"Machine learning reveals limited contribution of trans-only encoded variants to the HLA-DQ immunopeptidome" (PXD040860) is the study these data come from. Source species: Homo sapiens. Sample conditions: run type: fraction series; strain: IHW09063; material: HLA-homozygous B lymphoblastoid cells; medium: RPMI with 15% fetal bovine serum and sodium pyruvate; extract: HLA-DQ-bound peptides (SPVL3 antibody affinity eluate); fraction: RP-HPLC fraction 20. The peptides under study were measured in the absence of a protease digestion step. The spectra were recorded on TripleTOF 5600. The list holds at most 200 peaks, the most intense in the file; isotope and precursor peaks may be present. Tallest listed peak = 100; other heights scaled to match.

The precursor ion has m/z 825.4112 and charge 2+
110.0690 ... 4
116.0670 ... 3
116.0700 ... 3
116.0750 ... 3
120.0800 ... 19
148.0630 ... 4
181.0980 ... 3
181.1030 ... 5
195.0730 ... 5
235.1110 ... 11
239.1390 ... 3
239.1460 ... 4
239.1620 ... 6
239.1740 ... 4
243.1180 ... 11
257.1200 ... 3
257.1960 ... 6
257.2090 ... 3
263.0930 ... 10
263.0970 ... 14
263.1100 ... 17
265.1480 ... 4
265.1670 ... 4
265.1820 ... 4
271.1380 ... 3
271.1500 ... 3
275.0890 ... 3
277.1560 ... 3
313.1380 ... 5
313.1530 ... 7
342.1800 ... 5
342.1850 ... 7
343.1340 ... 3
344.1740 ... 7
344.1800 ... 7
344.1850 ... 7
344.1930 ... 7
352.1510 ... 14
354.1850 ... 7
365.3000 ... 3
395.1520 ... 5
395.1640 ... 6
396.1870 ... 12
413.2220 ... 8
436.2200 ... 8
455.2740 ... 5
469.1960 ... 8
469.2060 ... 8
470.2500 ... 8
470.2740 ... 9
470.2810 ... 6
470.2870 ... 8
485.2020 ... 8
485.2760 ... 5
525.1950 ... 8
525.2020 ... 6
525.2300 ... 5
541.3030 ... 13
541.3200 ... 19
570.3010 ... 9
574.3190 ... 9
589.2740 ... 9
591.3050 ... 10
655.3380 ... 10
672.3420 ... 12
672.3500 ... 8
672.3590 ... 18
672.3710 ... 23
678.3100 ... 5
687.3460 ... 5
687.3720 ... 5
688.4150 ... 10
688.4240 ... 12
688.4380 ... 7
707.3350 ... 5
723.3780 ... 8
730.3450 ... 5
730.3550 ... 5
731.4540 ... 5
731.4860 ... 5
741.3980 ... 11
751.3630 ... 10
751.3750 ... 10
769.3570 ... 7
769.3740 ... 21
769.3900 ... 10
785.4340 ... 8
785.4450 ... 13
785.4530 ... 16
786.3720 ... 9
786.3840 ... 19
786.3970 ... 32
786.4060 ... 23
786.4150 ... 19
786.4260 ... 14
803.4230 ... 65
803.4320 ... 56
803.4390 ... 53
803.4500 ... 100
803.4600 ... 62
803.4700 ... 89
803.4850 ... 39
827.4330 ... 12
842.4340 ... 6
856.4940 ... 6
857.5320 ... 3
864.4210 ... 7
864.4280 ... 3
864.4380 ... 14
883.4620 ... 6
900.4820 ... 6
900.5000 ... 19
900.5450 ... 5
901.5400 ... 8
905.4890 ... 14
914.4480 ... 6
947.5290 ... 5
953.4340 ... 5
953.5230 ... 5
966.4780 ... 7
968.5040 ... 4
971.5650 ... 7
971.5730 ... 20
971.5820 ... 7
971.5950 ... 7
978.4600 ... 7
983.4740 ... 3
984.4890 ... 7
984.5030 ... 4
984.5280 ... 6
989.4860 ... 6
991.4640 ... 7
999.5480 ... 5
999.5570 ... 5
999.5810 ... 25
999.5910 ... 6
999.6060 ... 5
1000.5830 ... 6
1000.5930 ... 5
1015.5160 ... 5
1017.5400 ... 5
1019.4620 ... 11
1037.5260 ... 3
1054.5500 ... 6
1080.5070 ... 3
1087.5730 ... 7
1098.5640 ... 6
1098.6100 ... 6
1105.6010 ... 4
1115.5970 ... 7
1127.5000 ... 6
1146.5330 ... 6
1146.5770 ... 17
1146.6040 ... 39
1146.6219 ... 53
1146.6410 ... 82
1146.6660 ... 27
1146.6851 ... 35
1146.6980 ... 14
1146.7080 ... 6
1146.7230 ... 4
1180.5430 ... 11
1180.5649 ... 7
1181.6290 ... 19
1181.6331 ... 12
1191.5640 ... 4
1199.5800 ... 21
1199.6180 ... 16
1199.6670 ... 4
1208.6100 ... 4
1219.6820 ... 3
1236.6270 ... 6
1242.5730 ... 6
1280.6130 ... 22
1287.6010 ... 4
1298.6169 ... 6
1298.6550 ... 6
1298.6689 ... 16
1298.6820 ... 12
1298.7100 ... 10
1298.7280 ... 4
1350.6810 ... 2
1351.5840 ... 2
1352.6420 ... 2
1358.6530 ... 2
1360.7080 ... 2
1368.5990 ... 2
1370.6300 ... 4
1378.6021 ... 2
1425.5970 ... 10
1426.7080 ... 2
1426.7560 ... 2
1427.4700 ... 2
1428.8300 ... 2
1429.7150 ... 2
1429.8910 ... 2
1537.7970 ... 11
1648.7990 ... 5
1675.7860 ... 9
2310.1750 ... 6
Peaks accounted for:
mz,ion
120.0800,Imm-F
352.1510,y3
354.1850,b3-NH3
470.2740,b4
541.3030,b5
591.3050,b11-H2O^2+
655.3380,b6-NH3
672.3500,b6
723.3780,b13^2+
769.3740,b7-NH3
786.3970,b7
864.4210,y8
883.4620,b8
966.4780,b9-H2O
978.4600,y9
984.4890,b9
1080.5070,b10-H2O
1098.5640,b10
1180.5430,y11
1199.5800,b11
1280.6130,b12-H2O
1298.6689,b12
Candidate: KNQVAMNPTNTVFDA (probable)
Mods: none | Formula: C70H112N20O24S | Calculated mass: 1648.7879 Da | Matched intensity: 12% | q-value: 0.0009 | Species: Homo sapiens | Order taken from the database: K1-V4, D14-A15